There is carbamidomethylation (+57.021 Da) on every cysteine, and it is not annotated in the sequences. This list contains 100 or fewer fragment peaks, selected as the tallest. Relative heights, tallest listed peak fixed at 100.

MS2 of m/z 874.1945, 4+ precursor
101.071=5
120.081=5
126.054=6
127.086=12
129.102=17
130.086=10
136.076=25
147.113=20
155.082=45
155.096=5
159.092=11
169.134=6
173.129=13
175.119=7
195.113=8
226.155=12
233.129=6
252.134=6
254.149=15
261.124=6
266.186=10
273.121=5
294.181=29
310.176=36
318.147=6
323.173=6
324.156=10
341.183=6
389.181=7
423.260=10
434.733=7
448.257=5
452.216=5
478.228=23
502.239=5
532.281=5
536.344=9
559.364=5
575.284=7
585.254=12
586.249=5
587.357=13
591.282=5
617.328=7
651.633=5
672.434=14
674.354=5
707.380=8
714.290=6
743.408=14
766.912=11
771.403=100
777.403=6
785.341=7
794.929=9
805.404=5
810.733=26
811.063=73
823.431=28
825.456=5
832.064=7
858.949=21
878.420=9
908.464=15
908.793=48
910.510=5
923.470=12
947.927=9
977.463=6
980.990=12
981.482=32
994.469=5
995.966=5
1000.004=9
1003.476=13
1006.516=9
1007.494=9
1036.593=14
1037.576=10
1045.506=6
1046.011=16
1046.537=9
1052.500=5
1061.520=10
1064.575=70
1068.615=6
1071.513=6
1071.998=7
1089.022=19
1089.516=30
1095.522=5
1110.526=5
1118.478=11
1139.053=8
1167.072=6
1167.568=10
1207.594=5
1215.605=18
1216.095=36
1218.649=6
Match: GPPPEPPVPPVPGVSEDEAGGPGGADRAEIELLYK
Confidence: confident
Not ruled out: none
Formula: C156H241N39O52
Mass error: +2.2 ppm
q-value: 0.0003
Organism: Rattus norvegicus
Residues whose order the peaks leave open: G1-P2, P4-E5, P7-V8, P9-V11, G21-E31
Peak identities:
a2: 127.09
y1-18: 129.10
y1-17: 130.09
immonium Y: 136.08
y1: 147.11
b2: 155.08
int PP: 195.11
b3: 252.13
int VPG: 254.15
int PPV: 294.18
y2: 310.18
int PPE: 324.16
int PGVS: 341.18
y3: 423.26
int PPVPG: 448.26
b5: 478.23
y4: 536.34
b6: 575.28
int PGVSED: 585.25
int PPVPPV: 587.36
int PPEPPV: 617.33
a8: 743.41
b8: 771.40
y15^2: 794.93
y24^3: 810.73
y24^3 iso1: 811.06
y16^2: 823.43
y17^2: 858.95
y27^3: 908.46
y27^3 iso1: 908.79
y18^2: 923.47
y19^2: 980.99
y20^2: 1045.51
b11: 1064.58
y21^2: 1089.02
y21^2 iso1: 1089.52
y23^2: 1167.07
y23^2 iso1: 1167.57
y24^2: 1215.61
b13: 1218.65

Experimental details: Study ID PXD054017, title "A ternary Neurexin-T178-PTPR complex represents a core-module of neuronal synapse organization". The study covers Mus musculus and Rattus norvegicus. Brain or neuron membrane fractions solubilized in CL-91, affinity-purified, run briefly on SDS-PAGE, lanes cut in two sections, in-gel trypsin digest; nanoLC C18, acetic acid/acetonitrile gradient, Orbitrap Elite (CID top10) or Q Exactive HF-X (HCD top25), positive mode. The proteins underwent trypsin digestion.